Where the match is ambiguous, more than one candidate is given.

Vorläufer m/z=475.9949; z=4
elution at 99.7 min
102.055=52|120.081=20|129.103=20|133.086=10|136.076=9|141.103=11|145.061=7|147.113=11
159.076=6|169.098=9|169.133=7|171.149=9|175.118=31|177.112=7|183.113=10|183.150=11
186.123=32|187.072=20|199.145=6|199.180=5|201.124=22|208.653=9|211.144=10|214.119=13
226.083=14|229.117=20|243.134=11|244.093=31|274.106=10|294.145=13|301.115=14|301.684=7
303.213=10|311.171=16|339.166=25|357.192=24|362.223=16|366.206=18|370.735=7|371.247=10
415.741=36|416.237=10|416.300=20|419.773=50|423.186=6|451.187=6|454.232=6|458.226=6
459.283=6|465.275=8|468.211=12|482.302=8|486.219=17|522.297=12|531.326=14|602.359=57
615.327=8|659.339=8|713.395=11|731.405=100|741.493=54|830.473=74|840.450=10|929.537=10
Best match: ENLEVSGENVVEADLKR, probability 0.99
Formula: C79H133N23O31; Calculated monoisotopic mass: 1899.9538 Da; Precursor mass error: -1.7 ppm; Bond coverage: 12 of 16; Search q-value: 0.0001; Protein: Cytochrome b-c1 complex subunit 2, mitochondrial (QCR2, P07257); Protein positions: 183-199; Organism: Saccharomyces cerevisiae; Observed mass: 1899.950 Da; Order not fixed by the main ion series: E1-N2, L3-E4, V5-S6, G7-E8
Annotated peaks:
y6 731.405
y7 830.473
y5 602.359
a1 102.055
y7++ 415.741
internal NV-CO 186.123
b2 244.093
y1 175.118
b3-H2O 339.166
internal EV-CO 201.124
internal GE 187.072
internal EV 229.117
y3 416.300
y6++ 366.206
b4 486.219
b2-H2O 226.083
internal GEN 301.115
y4 531.326
internal NV 214.119
b4-H2O 468.211
y9++ 522.297
y6-H2O 713.395
internal LE 243.134
y2 303.213
internal SGE 274.106
y8 929.537
internal VV-CO 171.149
y3++ 208.653
y11++ 615.327
y8++ 465.275
internal SG 145.061
y5++ 301.684
internal GE-CO 159.076
internal VV 199.145
a4 458.226

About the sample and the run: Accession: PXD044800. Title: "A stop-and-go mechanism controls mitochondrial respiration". Origin (species): Saccharomyces cerevisiae. Conditions of this sample: material: mitochondria. The protease used was trypsin. Measurements were performed with Orbitrap Exploris 480 as the instrument.